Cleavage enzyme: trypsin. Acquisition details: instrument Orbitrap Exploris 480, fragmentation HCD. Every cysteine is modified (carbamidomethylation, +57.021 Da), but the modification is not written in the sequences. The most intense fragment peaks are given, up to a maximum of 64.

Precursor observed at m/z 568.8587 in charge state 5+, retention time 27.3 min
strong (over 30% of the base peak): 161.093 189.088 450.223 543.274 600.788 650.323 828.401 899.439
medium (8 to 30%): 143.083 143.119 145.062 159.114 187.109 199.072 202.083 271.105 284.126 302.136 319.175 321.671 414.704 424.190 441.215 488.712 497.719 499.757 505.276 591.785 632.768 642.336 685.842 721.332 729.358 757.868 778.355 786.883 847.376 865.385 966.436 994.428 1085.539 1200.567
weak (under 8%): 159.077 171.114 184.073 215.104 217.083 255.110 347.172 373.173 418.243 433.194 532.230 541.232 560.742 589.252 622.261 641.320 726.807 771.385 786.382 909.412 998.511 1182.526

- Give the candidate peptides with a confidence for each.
  1. TSPADHGGSVGSESGGSAVDSVAGEHSVSGR, probability 99%

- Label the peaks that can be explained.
  y3+	319.175
y4+	418.243
y5+	505.276
y6+	642.336
y6++	321.671
y7+	771.385
y8+	828.401
y8++	414.704
y9+	899.439
y9++	450.223
y10+	998.511
y10++	499.757
y11+	1085.539
y11++	543.274
y12+	1200.567
y12++	600.788
y13++	650.323
y14++	685.842
y15++	729.358
y16++	757.868
y17++	786.382
b2+	189.088
b10+	909.412
b11+	966.436
y9-H2O++	441.215
y12-H2O++	591.785
y13-H2O++	641.320
b17-H2O++	726.807
a2+	161.093
int(AV-CO)	143.119
int(GS)	145.062
int(SA)	159.077
int(SV-CO)	159.114
int(AV)	171.114
int(GGS-H2O)	184.073
int(SV)	187.109
int(SE-H2O)	199.072
int(GGS)	202.083
int(VD)	215.104
int(SE)	217.083
int(PAD)	284.126
int(VDS)	302.136
int(VGSE)	373.173
y17++ isotope	786.883

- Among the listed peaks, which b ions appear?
  b2, b10 and b11.